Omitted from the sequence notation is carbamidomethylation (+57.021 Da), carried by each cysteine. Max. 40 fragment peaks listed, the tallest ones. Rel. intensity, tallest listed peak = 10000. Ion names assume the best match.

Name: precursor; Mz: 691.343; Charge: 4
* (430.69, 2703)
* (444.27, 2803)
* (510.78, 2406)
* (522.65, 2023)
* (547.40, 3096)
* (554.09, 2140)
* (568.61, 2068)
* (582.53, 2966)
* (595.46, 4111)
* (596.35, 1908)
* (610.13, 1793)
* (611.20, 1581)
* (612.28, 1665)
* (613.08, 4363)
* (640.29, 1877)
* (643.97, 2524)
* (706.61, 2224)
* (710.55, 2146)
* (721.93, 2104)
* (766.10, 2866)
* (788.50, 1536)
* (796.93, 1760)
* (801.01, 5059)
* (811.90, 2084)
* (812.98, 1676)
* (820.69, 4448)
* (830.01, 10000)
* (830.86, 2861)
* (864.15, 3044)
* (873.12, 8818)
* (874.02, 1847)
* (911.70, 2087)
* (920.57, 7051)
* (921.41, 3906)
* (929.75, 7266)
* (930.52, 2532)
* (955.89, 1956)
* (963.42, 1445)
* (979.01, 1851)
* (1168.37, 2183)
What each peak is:
y12^2: 721.93
y14^2: 801.01
y16^2: 873.12
y17^2: 929.75
y18^2: 979.01
ID: KDLYANTVLSGGTTM[+31.9898]YPGIADRMQK
Certainty: very weak
Other contenders: KDLYANTVLSGGTTM[+31.9898]YPGLADRMQK (very weak); KDLYANTVLSGGTTMYPGIADRM[+31.9898]QK (very weak)
Neutral mass: 2761.343 Da

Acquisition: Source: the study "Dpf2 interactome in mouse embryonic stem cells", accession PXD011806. The sample is from Mus musculus. The sample: strain: E14; material: embryonic stem cells; extract: formaldehyde cross-linked FLAG affinity purification eluate, all gel bands. The protein sample was treated with trypsin for digestion. Mass spectrometer LTQ Orbitrap Velos, fragmentation CID. The fragment scans are low resolution (about ±0.5 m/z).